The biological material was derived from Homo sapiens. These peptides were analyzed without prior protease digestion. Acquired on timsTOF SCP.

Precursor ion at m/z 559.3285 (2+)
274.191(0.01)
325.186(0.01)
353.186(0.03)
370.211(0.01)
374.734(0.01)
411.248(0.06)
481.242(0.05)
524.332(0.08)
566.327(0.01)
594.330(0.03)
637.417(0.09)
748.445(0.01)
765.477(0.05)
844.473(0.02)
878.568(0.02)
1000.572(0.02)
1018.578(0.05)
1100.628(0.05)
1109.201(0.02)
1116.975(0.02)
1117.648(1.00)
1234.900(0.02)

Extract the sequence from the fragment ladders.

The precursor is at m/z 559.3285, its charge is 2+, and its neutral mass is 1116.642 Da.

y ions in order from the C-terminus, measured from water plus a proton (19.018):
y2 274.191: +255.173 = a gap (could be R + V, in either order)
y3 411.248: +137.057 = H
y4 524.332: +113.084 = L/I
y5 637.417: +113.085 = L/I
y6 765.477: +128.060 = Q
y7 878.568: +113.091 = L/I
From the last y ion to the whole peptide (MH+): 239.08 = residues left unassigned

b ladder (N-terminus first), start = proton (1.007):
b 353.186: +352.179 = residues left unassigned
b 481.242: +128.056 = Q
b 594.330: +113.088 = L/I
b 844.473: +250.143 = a gap (could be H + L/I, in either order)
b 1000.572: +156.099 = R
From the end of the b ladder to the whole peptide (MH+, less water): 99.07 = V

So far the sequence reads [239.08 Da]LQLLHRV, with masses in place of the unread parts. Read L as L or I.

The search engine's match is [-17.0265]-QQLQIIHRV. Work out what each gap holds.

Gap 239.08 -> [-17.0265]-QQ (239.091)
Calculated mass 1116.640 Da; observed 1116.642 Da.

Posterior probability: 0.99
Peak annotations:
mz,ion
274.191,y(2)
411.248,y(3)
524.332,y(4)
637.417,y(5)
765.477,y(6)
878.568,y(7)
353.186,b(3)
481.242,b(4)
594.330,b(5)
844.473,b(7)
1000.572,b(8)
748.445,y(6)-NH3
374.734,y(6)-NH3++
325.186,a(3)
566.327,a(5)
1117.648,prec
370.211,internal-QLQ